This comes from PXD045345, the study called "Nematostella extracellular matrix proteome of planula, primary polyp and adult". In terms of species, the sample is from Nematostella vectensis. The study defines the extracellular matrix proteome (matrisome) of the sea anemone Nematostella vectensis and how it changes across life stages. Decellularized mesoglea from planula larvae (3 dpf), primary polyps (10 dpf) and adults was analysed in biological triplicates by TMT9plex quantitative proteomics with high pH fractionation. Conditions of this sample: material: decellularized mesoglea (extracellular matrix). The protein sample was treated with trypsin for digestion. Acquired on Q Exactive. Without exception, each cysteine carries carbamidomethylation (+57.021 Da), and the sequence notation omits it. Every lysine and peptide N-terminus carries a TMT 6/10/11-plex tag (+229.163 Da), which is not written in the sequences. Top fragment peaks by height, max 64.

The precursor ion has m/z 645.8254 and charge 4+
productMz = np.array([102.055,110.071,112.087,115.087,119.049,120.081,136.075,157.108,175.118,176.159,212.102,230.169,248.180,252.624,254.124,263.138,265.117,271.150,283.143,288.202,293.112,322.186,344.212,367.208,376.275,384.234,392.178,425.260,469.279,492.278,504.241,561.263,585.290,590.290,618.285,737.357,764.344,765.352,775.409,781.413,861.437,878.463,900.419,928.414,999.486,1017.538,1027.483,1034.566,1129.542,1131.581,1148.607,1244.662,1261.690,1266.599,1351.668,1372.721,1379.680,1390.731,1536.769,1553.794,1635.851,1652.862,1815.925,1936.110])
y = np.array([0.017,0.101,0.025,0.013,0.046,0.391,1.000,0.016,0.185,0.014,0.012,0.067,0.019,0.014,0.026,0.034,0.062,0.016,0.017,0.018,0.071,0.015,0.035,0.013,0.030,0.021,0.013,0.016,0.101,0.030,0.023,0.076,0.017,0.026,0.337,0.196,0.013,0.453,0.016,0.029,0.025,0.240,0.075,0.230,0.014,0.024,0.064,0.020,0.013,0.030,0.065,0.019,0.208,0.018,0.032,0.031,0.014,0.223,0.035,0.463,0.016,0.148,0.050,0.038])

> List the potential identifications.
NCGGFYVYELNRPPVCHLR - very high, 99%

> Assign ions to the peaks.
imm(E) 102.055
imm(H) 110.071
imm(R-17) 112.087
imm(F) 120.081
imm(Y) 136.075
y1-18 157.108
y1 175.118
intact tag 230.169
int. YV 263.138
int. YE-28 265.117
int. NR 271.150
y2 288.202
int. YE 293.112
b1 344.212
int. LNR 384.234
int. VYE 392.178
y3 425.260
b2 504.241
b3 561.263
y4 585.290
a4 590.290
b4 618.285
a5 737.357
b5 765.352
y6 781.413
y7-17 861.437
y7 878.463
a6 900.419
b6 928.414
a7 999.486
y8-17 1017.538
b7 1027.483
y8 1034.566
y9-17 1131.581
y9 1148.607
y10-17 1244.662
y10 1261.690
y11-18 1372.721
y11 1390.731
y12-17 1536.769
y12 1553.794
y13 1652.862
y14 1815.925

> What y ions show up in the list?
y1, y2, y3, y4, y6, y7, y8, y9, y10, y11, y12, y13 and y14.

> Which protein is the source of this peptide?
EGF-like domain-containing protein (NEMVEDRAFT_v1g197208, A7RHH9), residues 190 to 208.

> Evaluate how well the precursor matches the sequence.
The error is -0.1 ppm, given a calculated m/z of 645.8255.

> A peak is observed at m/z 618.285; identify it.
The peak at m/z 618.285 is b4: the first 4 residues (NCGG), charge 1+.